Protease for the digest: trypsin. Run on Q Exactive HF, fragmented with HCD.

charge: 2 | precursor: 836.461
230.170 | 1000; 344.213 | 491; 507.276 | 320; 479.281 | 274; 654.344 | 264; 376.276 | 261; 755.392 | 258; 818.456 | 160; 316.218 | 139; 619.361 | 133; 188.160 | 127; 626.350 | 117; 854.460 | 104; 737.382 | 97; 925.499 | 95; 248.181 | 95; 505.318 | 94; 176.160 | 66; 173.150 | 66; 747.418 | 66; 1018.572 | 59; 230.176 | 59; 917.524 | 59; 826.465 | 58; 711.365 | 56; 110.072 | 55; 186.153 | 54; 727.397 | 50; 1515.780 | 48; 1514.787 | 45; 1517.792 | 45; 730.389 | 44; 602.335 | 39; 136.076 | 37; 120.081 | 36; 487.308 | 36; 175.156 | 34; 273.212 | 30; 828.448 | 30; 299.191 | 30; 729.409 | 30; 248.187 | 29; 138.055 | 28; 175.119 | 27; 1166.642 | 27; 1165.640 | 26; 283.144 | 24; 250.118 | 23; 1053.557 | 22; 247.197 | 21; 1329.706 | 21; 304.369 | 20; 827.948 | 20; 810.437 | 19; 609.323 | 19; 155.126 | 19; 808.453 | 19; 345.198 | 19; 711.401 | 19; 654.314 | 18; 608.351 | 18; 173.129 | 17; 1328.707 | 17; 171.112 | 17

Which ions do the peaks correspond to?
y1 376.28
y2 505.32
y3 619.36
y4 747.42
y5 818.46
y6 917.52
y7 1018.57
y8 1165.64
y9 1328.71
b1 344.21
b2 507.28
b3 654.34
b4 755.39
b5 854.46
b6 925.50
b7 1053.56
y2-H2O 487.31
y3-NH3 602.34
y4-H2O 729.41
y4-NH3 730.39
b4-H2O 737.38
a1 316.22
a2 479.28
a3 626.35
a4 727.40
a5 826.47
parent-NH3^2 827.95
VA internal 171.11
imm. F 120.08
imm. Y 136.08
cleaved tag 230.17
parent-NH3^2 M+1 828.45
y8 M+1 1166.64
y9 M+1 1329.71

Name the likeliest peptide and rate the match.
[TMT6plex]-NYFTVAQNEK[TMT6plex]
Conf.: confident
Could also be: none

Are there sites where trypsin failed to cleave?
The peptide contains none.

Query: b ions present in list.
b1, b2, b3, b4, b5, b6 and b7.

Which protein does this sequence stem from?
Sulfotransferase 1B1 (SULT1B1, O43704), residues 267 to 276.